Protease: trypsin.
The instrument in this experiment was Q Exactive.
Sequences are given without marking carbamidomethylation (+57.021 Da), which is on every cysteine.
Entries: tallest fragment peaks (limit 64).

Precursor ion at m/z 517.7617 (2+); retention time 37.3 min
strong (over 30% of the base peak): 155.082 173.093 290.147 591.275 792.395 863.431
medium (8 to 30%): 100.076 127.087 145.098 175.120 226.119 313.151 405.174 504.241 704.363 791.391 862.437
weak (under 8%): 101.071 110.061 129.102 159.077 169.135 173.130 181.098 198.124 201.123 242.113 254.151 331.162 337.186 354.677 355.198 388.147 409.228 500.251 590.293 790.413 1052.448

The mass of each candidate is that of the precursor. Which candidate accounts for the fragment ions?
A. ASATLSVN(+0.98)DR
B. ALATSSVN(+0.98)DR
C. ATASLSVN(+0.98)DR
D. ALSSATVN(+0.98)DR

C
b and y ions matched: 8 for A, 5 for B, 10 for C and 4 for D.

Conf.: 0.99
Annotated peaks:
- 145.098: a2
- 155.082: b2-H2O
- 159.077: int(AS)
- 173.093: b2
- 173.130: int(SL-CO)
- 175.120: y1
- 201.123: int(SL)
- 226.119: b3-H2O
- 290.147: y2
- 313.151: b4-H2O
- 331.162: b4
- 388.147: y3-NH3
- 405.174: y3
- 504.241: y4
- 591.275: y5
- 704.363: y6
- 791.391: y7
- 862.437: y8